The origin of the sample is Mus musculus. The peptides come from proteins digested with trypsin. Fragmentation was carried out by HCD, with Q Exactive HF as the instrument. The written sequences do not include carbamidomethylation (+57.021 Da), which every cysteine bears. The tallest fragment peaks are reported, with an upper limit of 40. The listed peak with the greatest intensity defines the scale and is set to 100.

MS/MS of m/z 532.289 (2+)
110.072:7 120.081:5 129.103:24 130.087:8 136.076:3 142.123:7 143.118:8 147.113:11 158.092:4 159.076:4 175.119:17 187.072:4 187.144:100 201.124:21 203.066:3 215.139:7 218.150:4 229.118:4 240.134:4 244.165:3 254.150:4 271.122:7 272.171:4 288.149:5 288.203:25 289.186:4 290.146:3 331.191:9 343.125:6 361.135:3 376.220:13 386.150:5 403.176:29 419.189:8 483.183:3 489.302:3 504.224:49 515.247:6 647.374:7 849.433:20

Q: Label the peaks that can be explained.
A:
187.144 → a2+
129.103 → y1-H2O+
201.124 → y2-NH3+
849.433 → y9+
376.220 → y4+
147.113 → y1+
130.087 → y1-NH3+
215.139 → b2+
647.374 → y7+
218.150 → y2+
289.186 → y3+
159.076 → internal-GT
489.302 → y5+
203.066 → internal-SD
361.135 → internal-SDGT

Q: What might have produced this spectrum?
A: TISDGTISAAK
Confidence in the match: very high, 99%

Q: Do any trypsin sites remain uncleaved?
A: Missed sites: 0.

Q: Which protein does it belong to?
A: Formin-binding protein 1-like (Fnbp1l, Q8K012), residues 293 to 303.